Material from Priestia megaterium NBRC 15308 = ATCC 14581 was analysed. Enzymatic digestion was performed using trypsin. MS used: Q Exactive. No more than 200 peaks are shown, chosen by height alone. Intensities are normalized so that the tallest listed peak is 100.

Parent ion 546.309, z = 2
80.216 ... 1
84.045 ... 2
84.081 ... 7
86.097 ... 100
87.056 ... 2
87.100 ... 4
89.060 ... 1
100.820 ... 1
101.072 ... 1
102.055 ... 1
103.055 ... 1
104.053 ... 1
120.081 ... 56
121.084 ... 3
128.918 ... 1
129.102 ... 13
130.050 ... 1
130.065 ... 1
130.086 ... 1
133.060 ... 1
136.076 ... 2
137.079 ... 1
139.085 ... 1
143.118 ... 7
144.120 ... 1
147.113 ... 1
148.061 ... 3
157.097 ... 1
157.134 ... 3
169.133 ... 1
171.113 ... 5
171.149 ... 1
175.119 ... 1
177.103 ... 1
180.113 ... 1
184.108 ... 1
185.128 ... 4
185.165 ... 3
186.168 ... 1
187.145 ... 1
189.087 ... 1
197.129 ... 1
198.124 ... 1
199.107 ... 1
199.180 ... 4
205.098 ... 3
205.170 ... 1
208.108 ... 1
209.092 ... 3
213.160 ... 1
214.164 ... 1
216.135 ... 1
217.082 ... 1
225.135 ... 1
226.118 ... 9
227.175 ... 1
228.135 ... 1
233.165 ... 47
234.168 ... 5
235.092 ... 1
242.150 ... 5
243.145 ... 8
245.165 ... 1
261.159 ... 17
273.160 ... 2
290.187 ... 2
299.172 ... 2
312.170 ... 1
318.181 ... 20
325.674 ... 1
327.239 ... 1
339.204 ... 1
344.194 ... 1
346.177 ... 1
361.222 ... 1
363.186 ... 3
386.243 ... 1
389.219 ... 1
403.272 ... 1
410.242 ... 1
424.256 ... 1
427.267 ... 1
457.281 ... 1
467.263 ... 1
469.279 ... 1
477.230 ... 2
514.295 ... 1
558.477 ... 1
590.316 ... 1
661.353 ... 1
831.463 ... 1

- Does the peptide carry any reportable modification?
  No, there is none to report.

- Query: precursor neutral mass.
  By the relation M = (m/z − 1.00728) × 2, M is 1090.603 Da.

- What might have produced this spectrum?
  {"IFGIALNKSE": "99%"}

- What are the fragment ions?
  86.097 immonium L/I, 120.081 immonium F, 233.165 a2, 318.181 b3, 261.159 b2, 243.145 b2-H2O, 84.081 immonium K-NH3, 143.118 int(GI-CO), 171.113 int(GI), 242.150 int(GIA), 234.168 a2 isotope, 87.100 immonium L/I isotope, 185.128 int(IA), 148.061 y1, 205.098 int(FG), 363.186 y3, 157.134 int(IA-CO), 121.084 immonium F isotope, 84.045 immonium E-H2O, 87.056 immonium N, 477.230 y4, 290.187 a3, 299.172 int(ALN), 661.353 y6, 235.092 y2, 130.050 y1-H2O, 216.135 int(KS), 198.124 int(KS-H2O), 389.219 int(FGIA), 590.316 y5, 102.055 immonium E, 217.082 y2-H2O, 427.267 int(ALNK), 228.135 int(LN), 177.103 int(FG-CO), 831.463 y8, 144.120 int(GI-CO) isotope